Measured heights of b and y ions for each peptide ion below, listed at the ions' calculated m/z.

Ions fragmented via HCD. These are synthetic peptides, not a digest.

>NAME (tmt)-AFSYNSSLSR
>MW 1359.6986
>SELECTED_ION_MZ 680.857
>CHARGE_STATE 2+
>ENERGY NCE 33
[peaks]
175.119|100 [y1]
262.151|7 [y2]
301.207|93 [b1]
375.235|7 [y3]
448.276|44 [b2]
462.267|11 [y4]
535.308|41 [b3]
549.299|11 [y5]
663.342|30 [y6]
698.371|33 [b4]
812.414|33 [b5]
826.405|19 [y7]
899.446|26 [b6]
913.437|37 [y8]
986.478|56 [b7]
1060.506|67 [y9]
1099.562|22 [b8]
1186.594|22 [b9]

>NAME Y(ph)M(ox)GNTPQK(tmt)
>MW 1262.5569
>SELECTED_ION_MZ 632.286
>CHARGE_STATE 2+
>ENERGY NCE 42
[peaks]
376.276|56 [y1]
391.072|20 [b2]
448.094|1 [b3]
504.334|21 [y2]
601.387|100 [y3]
702.435|14 [y4]
816.478|3 [y5]
873.499|16 [y6]

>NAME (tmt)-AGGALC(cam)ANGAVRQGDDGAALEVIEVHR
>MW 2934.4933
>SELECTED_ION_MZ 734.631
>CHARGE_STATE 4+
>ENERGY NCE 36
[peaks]
175.119|30 [y1]
301.207|6 [b1]
312.178|10 [y2]
327.190|4 [y5^2+]
358.229|1 [b2]
376.724|3 [y6^2+]
411.246|19 [y3]
415.250|1 [b3]
441.246|2 [y7^2+]
486.287|23 [b4]
497.788|2 [y8^2+]
533.306|2 [y9^2+]
540.289|38 [y4]
599.371|26 [b5]
653.373|60 [y5]
664.359|8 [b12^2+]
752.441|49 [y6]
756.899|3 [b14^2+]
759.402|11 [b6]
814.412|17 [b15^2+]
830.439|7 [b7]
871.926|36 [b16^2+]
881.484|57 [y7]
900.436|49 [b17^2+]
932.487|4 [y17^2+]
935.955|72 [b18^2+]
944.482|4 [b8]
971.474|100 [b19^2+]
994.568|21 [y8]
996.516|9 [y19^2+]
1028.016|16 [b20^2+]
1053.538|6 [y20^2+]
1065.605|9 [y9]
1072.541|3 [b10]
1089.057|5 [y21^2+]
1092.537|30 [b21^2+]
1142.071|4 [b22^2+]
1193.664|3 [y11]
1312.669|4 [b25^2+]

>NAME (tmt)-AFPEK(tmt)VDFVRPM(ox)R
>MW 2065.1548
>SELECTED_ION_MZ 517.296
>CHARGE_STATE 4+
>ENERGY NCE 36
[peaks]
175.119|21 [y1]
301.207|12 [b1]
337.692|2 [y5^2+]
411.226|27 [y6^2+]
419.207|6 [y3]
448.276|28 [b2]
516.318|32 [b5^2+]
540.303|2 [y11^3+]
549.992|7 [b10^3+]
565.852|7 [b6^2+]
582.343|2 [b11^3+]
589.326|2 [y12^3+]
623.366|100 [b7^2+]
631.355|6 [b12^3+]
674.371|7 [b4]
696.900|17 [b8^2+]
746.434|10 [b9^2+]
809.951|2 [y11^2+]
946.529|2 [b12^2+]

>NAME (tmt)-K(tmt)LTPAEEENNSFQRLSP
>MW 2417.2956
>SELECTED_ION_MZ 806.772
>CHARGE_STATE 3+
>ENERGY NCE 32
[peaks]
116.071|22 [y1]
203.103|16 [y2]
294.218|10 [b1^2+]
350.760|23 [b2^2+]
401.284|100 [b3^2+]
449.810|1 [b4^2+]
472.288|8 [y4]
485.328|25 [b5^2+]
549.850|40 [b6^2+]
587.428|8 [b1]
614.371|37 [b7^2+]
678.892|39 [b8^2+]
700.512|6 [b2]
735.914|23 [b9^2+]
747.415|13 [y6]
792.935|18 [b10^2+]
801.560|12 [b3]
809.379|3 [y14^2+]
834.447|15 [y7]
836.451|14 [b11^2+]
909.986|3 [b12^2+]
948.490|12 [y8]
969.650|2 [b5]
974.015|3 [b13^2+]
1052.065|5 [b14^2+]
1062.533|17 [y9]
1098.692|3 [b6]
1108.607|5 [b15^2+]
1152.123|9 [b16^2+]
1191.575|9 [y10]
1227.735|2 [b7]
1320.618|7 [y11]
1356.777|2 [b8]
1449.661|3 [y12]
1520.698|2 [y13]
1617.750|9 [y14]